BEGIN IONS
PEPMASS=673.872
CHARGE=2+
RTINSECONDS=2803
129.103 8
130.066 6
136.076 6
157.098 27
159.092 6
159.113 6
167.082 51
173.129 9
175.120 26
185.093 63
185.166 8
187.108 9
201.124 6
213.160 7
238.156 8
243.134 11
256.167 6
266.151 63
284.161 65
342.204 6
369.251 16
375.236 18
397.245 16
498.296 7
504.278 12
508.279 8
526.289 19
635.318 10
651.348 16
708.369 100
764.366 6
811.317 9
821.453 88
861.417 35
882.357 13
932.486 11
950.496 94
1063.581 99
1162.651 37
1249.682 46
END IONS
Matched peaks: 175.120 -> y(1) +R; 375.236 -> y(3) +TV; 504.278 -> y(4) +E; 651.348 -> y(5) +F; 708.369 -> y(6) +G; 821.453 -> y(7) +L; 950.496 -> y(8) +E; 1063.581 -> y(9) +L; 1162.651 -> y(10) +V; 1249.682 -> y(11) +S; 185.093 -> b(2) +PS; 284.161 -> b(3) +V; 397.245 -> b(4) +L; 526.289 -> b(5) +E; 932.486 -> y(8)-H2O; 167.082 -> b(2)-H2O; 266.151 -> b(3)-H2O; 508.279 -> b(5)-H2O; 157.098 -> a(2); 256.167 -> a(3); 369.251 -> a(4); 498.296 -> a(5); 159.113 -> internal-SV-CO; 173.129 -> internal-TV-CO; 185.166 -> internal-VL-CO; 187.108 -> internal-SV; 201.124 -> internal-TV; 213.160 -> internal-VL; 243.134 -> internal-LE; 342.204 -> internal-VLE
Match: PSVLELGFETVR [high]
Mods: none; Backbone bonds with an ion: 10 of 11; Protein: Beta-crystallin A4 (CRYBA4, P53673); Location: 34-45; Protein's organism: Homo sapiens; Order taken from the database: T10-V11

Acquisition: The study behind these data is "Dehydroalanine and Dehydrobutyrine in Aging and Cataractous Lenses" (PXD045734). Sample source (organism): Homo sapiens. Recorded for this sample: material: lens fiber cells; extract: urea-insoluble fraction; lens region: outer nucleus. The peptides result from digestion with trypsin. The fragmentation method was HCD, and the measurements were made on Q Exactive.